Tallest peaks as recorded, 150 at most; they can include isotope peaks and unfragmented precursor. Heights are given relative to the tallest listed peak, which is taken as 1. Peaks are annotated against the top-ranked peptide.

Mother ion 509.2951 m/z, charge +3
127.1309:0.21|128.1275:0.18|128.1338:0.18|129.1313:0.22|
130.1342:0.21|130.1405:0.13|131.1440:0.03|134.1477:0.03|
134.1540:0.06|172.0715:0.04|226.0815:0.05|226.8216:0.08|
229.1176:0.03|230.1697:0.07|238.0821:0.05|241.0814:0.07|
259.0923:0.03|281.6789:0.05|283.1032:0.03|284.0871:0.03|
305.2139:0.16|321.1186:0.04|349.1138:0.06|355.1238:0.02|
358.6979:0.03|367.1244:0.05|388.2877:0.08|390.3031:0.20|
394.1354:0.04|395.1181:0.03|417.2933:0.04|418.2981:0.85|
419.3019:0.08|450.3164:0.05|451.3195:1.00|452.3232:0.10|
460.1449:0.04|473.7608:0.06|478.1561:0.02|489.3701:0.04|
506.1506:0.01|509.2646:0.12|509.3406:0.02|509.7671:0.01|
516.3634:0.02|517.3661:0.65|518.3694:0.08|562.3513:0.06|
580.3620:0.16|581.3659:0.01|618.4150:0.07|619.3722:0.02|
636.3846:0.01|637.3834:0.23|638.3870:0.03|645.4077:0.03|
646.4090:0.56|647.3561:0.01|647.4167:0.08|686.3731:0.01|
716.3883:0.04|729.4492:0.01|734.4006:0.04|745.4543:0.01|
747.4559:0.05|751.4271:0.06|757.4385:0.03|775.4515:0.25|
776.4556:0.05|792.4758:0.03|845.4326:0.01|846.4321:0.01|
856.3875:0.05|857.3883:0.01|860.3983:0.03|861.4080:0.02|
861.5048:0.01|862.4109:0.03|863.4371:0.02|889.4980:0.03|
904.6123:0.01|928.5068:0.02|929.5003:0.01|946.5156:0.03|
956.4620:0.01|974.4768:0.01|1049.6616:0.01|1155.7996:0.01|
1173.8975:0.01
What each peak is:
127.1309 → reporter ion
128.1275 → reporter ion
128.1338 → reporter ion
129.1313 → reporter ion
130.1342 → reporter ion
130.1405 → reporter ion
131.1440 → reporter ion
134.1477 → reporter ion
134.1540 → reporter ion
172.0715 → int. NG
229.1176 → int. VE
241.0814 → int. EE-H2O
259.0923 → int. EE
281.6789 → y2-H2O 2+
305.2139 → cleaved tag
390.3031 → a1
418.2981 → b1
419.3019 → b1 isotope
451.3195 → y1
452.3232 → y1 isotope
489.3701 → a2
517.3661 → b2
518.3694 → b2 isotope
562.3513 → y2-H2O
580.3620 → y2
581.3659 → y2 isotope
618.4150 → a3
619.3722 → y3-H2O
637.3834 → y3
638.3870 → y3 isotope
646.4090 → b3
647.4167 → b3 isotope
734.4006 → y4-NH3
747.4559 → a4
751.4271 → y4
757.4385 → b4-H2O
775.4515 → b4
776.4556 → b4 isotope
861.5048 → a5
863.4371 → y5-NH3
889.4980 → b5
928.5068 → b6-H2O
946.5156 → b6
Peptide call: [+304.2071]-IVEENGEK[+304.2071]
Reliability: near certain, 99%
Modified residues: a TMTpro tag on the N-terminus and a TMTpro tag on K8; Elemental formula: C54[13C]14H114N12[15N]4O22; Calculated mass: 1524.8645 Da; Precursor error: -0.7 ppm; Matched intensity: 82%; Backbone bonds with an ion: 7 of 7; Neutral mass: 1524.863 Da; Residues the ladder does not order: none

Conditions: Digested with trypsin. Acquisition instrument: Orbitrap Fusion Lumos.